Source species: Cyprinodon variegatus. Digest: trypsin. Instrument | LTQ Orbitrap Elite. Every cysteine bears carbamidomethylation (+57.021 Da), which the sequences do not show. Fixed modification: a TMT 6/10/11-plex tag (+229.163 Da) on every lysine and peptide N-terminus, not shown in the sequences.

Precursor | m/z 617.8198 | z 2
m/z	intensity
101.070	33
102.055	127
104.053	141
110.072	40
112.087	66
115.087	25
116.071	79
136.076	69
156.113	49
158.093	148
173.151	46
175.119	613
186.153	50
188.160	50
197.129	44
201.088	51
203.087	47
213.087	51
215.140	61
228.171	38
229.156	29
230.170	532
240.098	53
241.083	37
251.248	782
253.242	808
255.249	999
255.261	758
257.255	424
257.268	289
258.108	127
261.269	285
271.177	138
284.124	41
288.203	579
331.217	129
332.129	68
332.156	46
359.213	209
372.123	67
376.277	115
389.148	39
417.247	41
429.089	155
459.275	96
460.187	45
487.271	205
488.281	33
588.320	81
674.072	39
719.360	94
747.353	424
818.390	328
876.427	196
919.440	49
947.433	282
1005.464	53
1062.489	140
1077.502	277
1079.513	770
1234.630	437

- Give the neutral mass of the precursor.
  1233.625 Da, i.e. (m/z − 1.00728) × 2.

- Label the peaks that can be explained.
  - y1, 175.119
- y2, 288.203
- y3, 417.247
- y4, 488.281
- y7, 876.427
- b1, 359.213
- b2, 487.271
- b4, 747.353
- b5, 818.390
- b6, 947.433
- y1-NH3, 158.093
- y2-NH3, 271.177
- a1, 331.217
- a2, 459.275
- a3, 588.320
- a4, 719.360
- a6, 919.440
- precursor, 1234.630
- int EMA, 332.129
- int QEM, 389.148
- int QEMA, 460.187
- Q immonium, 101.070
- E immonium, 102.055
- M immonium, 104.053
- R-NH3 immonium, 112.087
- tag ion, 230.170

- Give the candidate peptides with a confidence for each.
  EQEMAELR - confident, 98%

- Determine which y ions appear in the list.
  y1, y2, y3, y4 and y7.